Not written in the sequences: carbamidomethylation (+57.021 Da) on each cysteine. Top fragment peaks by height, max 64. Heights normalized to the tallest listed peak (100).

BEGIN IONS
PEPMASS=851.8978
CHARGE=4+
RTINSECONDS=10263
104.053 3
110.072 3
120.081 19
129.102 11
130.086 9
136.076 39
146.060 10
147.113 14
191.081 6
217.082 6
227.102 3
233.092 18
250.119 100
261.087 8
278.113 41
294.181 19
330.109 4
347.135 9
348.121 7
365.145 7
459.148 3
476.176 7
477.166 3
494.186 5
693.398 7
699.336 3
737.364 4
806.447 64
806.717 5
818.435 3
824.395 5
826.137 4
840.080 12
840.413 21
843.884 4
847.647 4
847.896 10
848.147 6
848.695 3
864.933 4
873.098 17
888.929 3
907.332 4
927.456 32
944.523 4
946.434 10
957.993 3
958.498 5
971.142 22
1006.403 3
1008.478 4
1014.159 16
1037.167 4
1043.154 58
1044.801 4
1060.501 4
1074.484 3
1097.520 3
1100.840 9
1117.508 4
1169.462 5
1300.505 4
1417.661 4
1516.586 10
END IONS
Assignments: 104.053 Imm-M, 120.081 Imm-F, 129.102 y1-H2O, 130.086 y1-NH3, 136.076 Imm-Y, 147.113 y1, 217.082 internal-SE, 227.102 internal-PE, 250.119 a2, 261.087 b2-NH3, 278.113 b2, 294.181 y2, 347.135 b3-H2O, 348.121 b3-NH3, 365.145 b3, 476.176 b4-H2O, 477.166 b4-NH3, 494.186 b4, 693.398 y13++, 806.447 y15++, 818.435 y8, 840.080 y23+++, 840.413 y23+++ 13C, 847.647 prec-NH3++++, 847.896 prec-NH3++++ 13C, 848.147 prec-NH3++++ 13C2, 873.098 y24+++, 927.456 y25+++, 957.993 y18++, 958.498 y18++ 13C, 971.142 y26+++, 1014.159 y27+++, 1043.154 y28+++, 1097.520 y29+++
What it could be: {"NYSEMYVTCARDGMDPEGLLRQPEAGGIFK": 0.90}
Modified residues: only the fixed ones
Formula: C146H226N40O48S3
Monoisotopic mass: 3403.5635 Da
Bonds covered: 13 of 29
Protein: Regucalcin (RGN, Q15493)
Protein positions: 254-283
Protein's organism: Homo sapiens
Order taken from the database: T8-D12, G13-D15, P16-E17, G18-Q22, P23-I28

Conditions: This sample is of Homo sapiens origin. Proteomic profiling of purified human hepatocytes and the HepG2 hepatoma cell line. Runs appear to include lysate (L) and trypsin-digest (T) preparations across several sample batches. Experimental condition: method: Q Exactive, LC-MS/MS. Proteolysis was carried out with trypsin. The data were collected using HCD fragmentation.